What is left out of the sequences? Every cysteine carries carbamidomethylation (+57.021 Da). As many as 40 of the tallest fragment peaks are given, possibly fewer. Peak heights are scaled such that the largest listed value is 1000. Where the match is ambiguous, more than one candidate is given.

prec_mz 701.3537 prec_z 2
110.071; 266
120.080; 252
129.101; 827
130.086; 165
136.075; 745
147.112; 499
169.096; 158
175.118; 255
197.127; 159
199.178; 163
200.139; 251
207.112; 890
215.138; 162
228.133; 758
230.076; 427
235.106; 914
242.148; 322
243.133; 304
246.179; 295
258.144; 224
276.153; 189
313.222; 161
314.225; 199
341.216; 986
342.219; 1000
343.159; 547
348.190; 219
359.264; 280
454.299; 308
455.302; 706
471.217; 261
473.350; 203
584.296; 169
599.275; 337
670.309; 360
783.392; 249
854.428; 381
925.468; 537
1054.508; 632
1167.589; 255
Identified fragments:
mz,ion
110.071,imm(H)
129.101,y(1)-H2O+
130.086,y(1)-NH3+
136.075,imm(Y)
147.112,y(1)+
207.112,a(2)+
215.138,int IE-CO
235.106,b(2)+
243.133,int IE
258.144,y(2)-H2O+
276.153,y(2)+
348.190,b(3)+
584.296,y(11)++
599.275,y(5)+
670.309,y(6)+
783.392,y(7)+
854.428,y(8)+
925.468,y(9)+
1054.508,y(10)+
1167.589,y(11)+
Ranking: {"AYIEAAIAHADEK": "firm"}
PTMs: none; Matched intensity: 52%; Backbone bonds with an ion: 9 of 12; Precursor neutral mass: 1400.693 Da

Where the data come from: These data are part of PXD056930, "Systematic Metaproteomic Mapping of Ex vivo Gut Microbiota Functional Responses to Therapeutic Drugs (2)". Experimental condition: organism: human gut metagenome; material: feces (ex vivo cultured gut microbiota). Peptides were produced with trypsin as the protease. Peptides were fragmented with HCD and the spectra were recorded on Orbitrap Exploris 480.